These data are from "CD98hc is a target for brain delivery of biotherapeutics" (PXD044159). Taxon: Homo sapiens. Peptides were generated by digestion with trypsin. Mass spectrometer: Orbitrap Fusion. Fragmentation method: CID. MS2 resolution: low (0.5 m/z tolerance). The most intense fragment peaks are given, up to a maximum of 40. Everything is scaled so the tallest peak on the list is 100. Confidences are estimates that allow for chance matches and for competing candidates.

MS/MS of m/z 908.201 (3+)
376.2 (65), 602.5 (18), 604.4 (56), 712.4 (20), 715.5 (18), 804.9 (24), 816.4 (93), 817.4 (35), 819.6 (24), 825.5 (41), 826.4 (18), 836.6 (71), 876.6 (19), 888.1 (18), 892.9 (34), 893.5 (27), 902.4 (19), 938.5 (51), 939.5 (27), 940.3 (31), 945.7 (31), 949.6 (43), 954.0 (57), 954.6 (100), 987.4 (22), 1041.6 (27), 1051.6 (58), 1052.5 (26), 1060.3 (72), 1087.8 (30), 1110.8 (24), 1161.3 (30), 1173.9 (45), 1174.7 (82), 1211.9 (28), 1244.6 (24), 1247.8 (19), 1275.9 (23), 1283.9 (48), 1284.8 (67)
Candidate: (tmt)-ATFYLLIGNANAAK(tmt)PDLDK(tmt) [0.99]
Calculated mass: 2721.5674 Da
Share of listed intensity explained: 60%
Backbone bonds with an ion: 11 of 18
From protein: Mitochondrial import receptor subunit TOM70 (TOMM70, O94826)
Protein's organism: Homo sapiens
Assigned peaks: 376.2 = y1, 604.4 = y3, 712.4 = b4, 715.5 = y9++, 816.4 = y5, 817.4 = y5 iso1, 825.5 = b5, 826.4 = b5 iso1, 836.6 = y12++, 892.9 = y13++, 902.4 = p-H2O+++, 938.5 = b6, 939.5 = b6 iso1, 949.6 = y14++, 954.0 = b14++, 1051.6 = b7, 1052.5 = b7 iso1, 1060.3 = b16++, 1087.8 = y16++, 1161.3 = y17++, 1173.9 = b18++ or y6, 1211.9 = y18++